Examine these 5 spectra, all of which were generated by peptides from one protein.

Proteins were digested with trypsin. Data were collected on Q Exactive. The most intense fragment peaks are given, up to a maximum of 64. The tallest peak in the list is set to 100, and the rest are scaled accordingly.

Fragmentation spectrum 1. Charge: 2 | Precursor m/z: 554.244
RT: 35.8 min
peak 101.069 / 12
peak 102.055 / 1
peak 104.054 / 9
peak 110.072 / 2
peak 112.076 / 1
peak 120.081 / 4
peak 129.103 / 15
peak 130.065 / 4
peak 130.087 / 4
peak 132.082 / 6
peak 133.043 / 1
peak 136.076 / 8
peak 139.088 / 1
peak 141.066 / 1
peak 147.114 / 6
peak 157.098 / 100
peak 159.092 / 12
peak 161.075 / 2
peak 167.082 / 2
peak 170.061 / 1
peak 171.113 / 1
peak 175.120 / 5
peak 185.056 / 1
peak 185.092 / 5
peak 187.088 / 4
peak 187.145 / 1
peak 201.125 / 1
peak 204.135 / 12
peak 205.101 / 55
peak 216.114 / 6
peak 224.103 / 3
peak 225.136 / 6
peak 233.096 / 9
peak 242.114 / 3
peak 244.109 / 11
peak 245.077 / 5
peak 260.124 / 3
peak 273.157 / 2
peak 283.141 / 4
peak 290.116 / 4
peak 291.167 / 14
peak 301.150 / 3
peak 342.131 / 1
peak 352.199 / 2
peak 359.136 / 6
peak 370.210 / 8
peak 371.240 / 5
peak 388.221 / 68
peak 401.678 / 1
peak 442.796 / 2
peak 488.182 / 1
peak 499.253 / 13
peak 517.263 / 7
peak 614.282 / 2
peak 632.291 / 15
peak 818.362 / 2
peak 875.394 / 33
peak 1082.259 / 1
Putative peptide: TMGWDEPSGK - very high
Assigned peaks:
  102.055 imm E
  104.054 imm M
  129.103 y1-H2O
  130.087 y1-NH3
  147.114 y1
  157.098 internal PS-CO
  159.092 imm W
  167.082 internal PS-H2O
  185.092 internal PS
  204.135 y2
  205.101 a2
  216.114 internal GW-CO
  224.103 internal PSG-H2O
  233.096 b2
  242.114 internal PSG
  244.109 internal GW
  245.077 internal DE
  273.157 y3-H2O
  290.116 b3
  291.167 y3
  342.131 internal DEP
  359.136 internal GWD
  370.210 y4-H2O
  388.221 y4
  488.182 internal GWDE
  499.253 y5-H2O
  517.263 y5
  614.282 y6-H2O
  632.291 y6
  818.362 y7
  875.394 y8

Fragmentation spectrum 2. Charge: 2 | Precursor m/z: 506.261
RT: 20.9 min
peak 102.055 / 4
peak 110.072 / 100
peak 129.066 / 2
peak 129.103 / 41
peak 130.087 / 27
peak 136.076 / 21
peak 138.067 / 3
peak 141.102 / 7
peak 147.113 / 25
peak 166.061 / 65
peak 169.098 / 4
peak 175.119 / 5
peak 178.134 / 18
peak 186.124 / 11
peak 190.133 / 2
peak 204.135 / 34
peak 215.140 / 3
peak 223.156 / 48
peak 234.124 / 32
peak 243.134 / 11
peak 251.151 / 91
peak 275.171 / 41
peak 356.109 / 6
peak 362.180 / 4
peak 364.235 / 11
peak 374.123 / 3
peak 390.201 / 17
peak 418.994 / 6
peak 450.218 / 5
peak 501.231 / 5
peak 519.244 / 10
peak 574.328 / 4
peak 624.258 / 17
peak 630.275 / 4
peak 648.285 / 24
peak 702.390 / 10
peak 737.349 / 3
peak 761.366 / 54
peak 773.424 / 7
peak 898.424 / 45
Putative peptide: IHLEEDAGK - very high
Assigned peaks:
  102.055 imm E
  110.072 imm H
  129.066 internal AG
  129.103 y1-H2O
  130.087 y1-NH3
  147.113 y1
  186.124 y2-H2O
  204.135 y2
  215.140 internal LE-CO
  223.156 a2
  243.134 internal LE
  251.151 b2
  275.171 y3
  356.109 internal EED-H2O
  364.235 b3
  374.123 internal EED
  390.201 y4
  501.231 y5-H2O
  519.244 y5
  630.275 y6-H2O
  648.285 y6
  737.349 b6
  761.366 y7
  898.424 y8

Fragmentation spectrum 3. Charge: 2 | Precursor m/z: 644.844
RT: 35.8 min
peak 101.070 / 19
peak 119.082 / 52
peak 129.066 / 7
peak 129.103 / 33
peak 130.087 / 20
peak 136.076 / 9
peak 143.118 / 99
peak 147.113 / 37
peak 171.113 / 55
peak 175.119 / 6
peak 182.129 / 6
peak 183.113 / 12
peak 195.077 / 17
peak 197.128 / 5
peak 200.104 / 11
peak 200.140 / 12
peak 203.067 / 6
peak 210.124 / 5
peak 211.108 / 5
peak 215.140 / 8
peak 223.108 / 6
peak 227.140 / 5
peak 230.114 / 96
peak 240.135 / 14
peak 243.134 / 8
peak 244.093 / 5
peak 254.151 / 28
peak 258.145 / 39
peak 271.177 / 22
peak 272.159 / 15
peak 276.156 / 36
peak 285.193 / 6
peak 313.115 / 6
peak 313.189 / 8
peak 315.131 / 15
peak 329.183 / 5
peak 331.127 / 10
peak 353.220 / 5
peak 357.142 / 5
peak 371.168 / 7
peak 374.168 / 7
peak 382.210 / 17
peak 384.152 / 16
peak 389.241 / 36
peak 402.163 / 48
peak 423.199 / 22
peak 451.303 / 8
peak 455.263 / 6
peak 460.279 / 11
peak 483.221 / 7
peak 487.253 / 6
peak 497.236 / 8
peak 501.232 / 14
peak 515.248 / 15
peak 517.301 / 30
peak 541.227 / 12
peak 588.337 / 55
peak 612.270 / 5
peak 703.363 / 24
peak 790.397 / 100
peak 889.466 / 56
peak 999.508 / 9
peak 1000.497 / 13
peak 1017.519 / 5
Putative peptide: GLTQVSDAGAIEK - very high
Assigned peaks:
  101.070 imm Q
  129.066 internal AG
  129.103 y1-H2O
  130.087 y1-NH3
  143.118 a2
  147.113 y1
  171.113 b2
  197.128 internal LT-H2O
  200.104 internal AGA
  203.067 internal SD
  215.140 internal LT
  230.114 internal TQ
  243.134 internal IE
  244.093 internal DAG
  254.151 b3-H2O
  258.145 y2-H2O
  272.159 b3
  276.156 y2
  313.189 internal AGAI
  315.131 internal DAGA
  329.183 internal TQV
  331.127 internal SDAG
  382.210 b4-H2O
  389.241 y3
  460.279 y4
  517.301 y5
  588.337 y6
  703.363 y7
  790.397 y8
  889.466 y9
  999.508 y10-H2O
  1000.497 y10-NH3
  1017.519 y10

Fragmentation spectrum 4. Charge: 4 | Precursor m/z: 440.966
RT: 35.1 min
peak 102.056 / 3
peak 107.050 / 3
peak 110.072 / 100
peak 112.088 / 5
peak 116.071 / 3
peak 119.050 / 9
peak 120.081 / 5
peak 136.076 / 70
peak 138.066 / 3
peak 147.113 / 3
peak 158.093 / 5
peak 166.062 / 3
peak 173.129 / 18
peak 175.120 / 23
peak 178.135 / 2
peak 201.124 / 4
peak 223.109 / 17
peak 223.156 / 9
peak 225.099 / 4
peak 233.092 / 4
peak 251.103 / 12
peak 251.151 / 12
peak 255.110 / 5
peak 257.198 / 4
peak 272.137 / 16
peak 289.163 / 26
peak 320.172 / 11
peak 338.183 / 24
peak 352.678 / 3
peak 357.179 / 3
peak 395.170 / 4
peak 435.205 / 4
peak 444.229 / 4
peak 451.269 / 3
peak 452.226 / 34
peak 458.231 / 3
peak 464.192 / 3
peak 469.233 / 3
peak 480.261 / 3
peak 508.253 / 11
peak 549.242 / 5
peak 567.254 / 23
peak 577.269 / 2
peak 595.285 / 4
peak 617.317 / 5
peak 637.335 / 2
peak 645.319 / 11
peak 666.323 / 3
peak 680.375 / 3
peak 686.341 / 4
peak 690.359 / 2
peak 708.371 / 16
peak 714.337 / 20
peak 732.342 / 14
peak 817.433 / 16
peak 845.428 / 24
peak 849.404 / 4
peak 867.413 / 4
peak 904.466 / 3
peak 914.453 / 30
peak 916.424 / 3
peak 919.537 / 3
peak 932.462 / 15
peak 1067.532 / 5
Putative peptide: SLHIEGAHSYVDYNR - very high
Assigned peaks:
  102.056 imm E
  110.072 imm H
  112.088 imm R-NH3
  136.076 imm Y
  158.093 y1-NH3
  173.129 a2
  175.120 y1
  201.124 b2
  223.109 internal SY-CO
  223.156 internal LH-CO
  225.099 internal HS
  233.092 internal SY-H2O
  251.103 internal SY
  251.151 internal LH
  272.137 y2-NH3
  289.163 y2
  320.172 b3-H2O
  338.183 b3
  395.170 internal EGAH
  435.205 y3-NH3
  451.269 b4
  452.226 y3
  549.242 y4-H2O
  567.254 y4
  637.335 b6
  666.323 y5
  680.375 a7
  690.359 b7-H2O
  708.371 b7
  817.433 a8
  845.428 b8
  904.466 a9
  914.453 b9-H2O
  916.424 y7
  932.462 b9

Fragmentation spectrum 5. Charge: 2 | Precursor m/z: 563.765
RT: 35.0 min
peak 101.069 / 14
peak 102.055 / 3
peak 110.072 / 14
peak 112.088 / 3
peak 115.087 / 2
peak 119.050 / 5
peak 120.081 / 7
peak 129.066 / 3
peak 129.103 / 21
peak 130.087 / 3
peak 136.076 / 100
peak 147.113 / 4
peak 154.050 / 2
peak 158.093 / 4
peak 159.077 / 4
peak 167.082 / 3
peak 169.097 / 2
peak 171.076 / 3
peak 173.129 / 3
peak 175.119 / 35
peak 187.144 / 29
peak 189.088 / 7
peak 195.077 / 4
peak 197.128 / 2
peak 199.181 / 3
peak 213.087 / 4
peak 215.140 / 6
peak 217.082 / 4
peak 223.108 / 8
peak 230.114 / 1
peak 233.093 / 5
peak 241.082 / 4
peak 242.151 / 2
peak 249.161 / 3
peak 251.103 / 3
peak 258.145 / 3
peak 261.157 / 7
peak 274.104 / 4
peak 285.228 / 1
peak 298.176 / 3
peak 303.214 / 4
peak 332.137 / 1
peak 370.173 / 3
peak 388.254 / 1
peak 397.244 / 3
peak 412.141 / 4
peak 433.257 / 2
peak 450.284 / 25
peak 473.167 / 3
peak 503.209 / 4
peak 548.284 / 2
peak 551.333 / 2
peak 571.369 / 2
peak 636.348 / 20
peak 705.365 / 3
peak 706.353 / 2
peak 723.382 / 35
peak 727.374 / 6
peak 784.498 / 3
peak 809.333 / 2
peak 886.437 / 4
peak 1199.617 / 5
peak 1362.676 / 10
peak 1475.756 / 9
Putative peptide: (pyro)-QEYSADFKR - very high
Assigned peaks:
  102.055 imm E
  112.088 imm R-NH3
  120.081 imm F
  136.076 imm Y
  158.093 y1-NH3
  159.077 internal SA
  175.119 y1
  213.087 a2
  223.108 internal YS-CO
  233.093 internal YS-H2O
  241.082 b2
  251.103 internal YS
  274.104 internal SAD
  303.214 y2
  433.257 y3-NH3
  450.284 y3
  473.167 b4-H2O
  548.284 y4-NH3
  636.348 y5
  705.365 y6-H2O
  706.353 y6-NH3
  723.382 y6
  886.437 y7

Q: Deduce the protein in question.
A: Aspartyl/glutamyl-tRNA(Asn/Gln) amidotransferase subunit B (gatB, A0AA87TEE4, Treponema medium).

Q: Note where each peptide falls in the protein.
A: IHLEEDAGK (130-138), SLHIEGAHSYVDYNR (139-153), QEYSADFKR (252-260), TMGWDEPSGK (261-270), GLTQVSDAGAIEK (424-436).

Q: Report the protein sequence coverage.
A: Coverage: 56 of 491 residues, 11%.